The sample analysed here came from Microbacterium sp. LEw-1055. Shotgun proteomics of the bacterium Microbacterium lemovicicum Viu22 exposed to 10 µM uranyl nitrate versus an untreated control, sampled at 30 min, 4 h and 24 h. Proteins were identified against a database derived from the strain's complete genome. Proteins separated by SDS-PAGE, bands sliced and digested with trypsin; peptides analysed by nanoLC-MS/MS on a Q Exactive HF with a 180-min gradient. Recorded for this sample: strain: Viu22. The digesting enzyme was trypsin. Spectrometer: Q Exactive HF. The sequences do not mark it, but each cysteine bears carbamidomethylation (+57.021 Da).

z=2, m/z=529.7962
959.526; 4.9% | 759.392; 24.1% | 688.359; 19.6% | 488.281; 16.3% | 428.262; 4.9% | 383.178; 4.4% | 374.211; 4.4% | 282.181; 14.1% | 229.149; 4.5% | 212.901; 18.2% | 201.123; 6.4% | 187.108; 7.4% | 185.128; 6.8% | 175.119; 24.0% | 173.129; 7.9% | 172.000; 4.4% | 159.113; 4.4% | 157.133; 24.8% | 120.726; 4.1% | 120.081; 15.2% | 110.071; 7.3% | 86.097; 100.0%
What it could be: {"VSLAAEALER": "99%"}
Modified residues: none; Chemical formula: C45H79N13O16; Calculated mass: 1057.5768 Da; Share of listed intensity explained: 79%; Backbone bonds with an ion: 6 of 9; Residues the ladder does not order: A5-E6, A7-E9
Fragment annotation: 86.097 immonium L/I, 157.133 LA-CO internal, 159.113 a2, 173.129 SL-CO internal, 175.119 y1, 185.128 LA internal, 187.108 b2, 201.123 SL internal, 282.181 b3-H2O, 488.281 y4, 688.359 y6, 759.392 y7, 959.526 y9